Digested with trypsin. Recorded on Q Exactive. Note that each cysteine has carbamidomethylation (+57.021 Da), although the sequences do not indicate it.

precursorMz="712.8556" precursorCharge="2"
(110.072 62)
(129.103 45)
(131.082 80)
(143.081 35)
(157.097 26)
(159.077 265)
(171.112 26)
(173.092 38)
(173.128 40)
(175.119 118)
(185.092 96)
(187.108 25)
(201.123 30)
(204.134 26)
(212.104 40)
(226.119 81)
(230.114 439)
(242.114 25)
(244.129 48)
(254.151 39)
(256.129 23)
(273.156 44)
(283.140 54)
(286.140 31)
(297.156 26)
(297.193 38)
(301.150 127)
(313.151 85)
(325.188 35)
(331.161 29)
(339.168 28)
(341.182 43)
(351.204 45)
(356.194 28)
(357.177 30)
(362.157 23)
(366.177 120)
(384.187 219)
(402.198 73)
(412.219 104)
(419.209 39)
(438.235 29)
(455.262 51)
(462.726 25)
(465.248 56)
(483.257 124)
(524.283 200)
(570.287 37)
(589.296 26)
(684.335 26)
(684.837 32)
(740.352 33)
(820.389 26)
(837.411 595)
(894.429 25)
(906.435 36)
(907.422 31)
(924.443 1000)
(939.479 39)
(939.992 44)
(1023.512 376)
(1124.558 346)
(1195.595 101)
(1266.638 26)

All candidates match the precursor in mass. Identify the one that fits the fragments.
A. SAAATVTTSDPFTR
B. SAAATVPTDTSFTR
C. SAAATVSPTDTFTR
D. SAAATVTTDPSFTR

(C)

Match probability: 0.99
Matched peaks: a2 131.082, int(AA) 143.081, int(SP-CO) 157.097, b2 159.077, int(AT) 173.092, int(TV-CO) 173.128, y1 175.119, int(SP) 185.092, int(VS) 187.108, int(TV) 201.123, b3-H2O 212.104, int(AAT-H2O) 226.119, b3 230.114, int(AAT) 244.129, a4 273.156, b4-H2O 283.140, int(SPT) 286.140, b4 301.150, b5-H2O 384.187, b5 402.198, y7^2 419.209, y8^2 462.726, b6-H2O 483.257, y4 524.283, b7-H2O 570.287, y11-H2O^2 589.296, y6 740.352, y7-NH3 820.389, y7 837.411, y8-H2O 906.435, y8-NH3 907.422, y8 924.443, y9 1023.512, y10 1124.558, y11 1195.595, y12 1266.638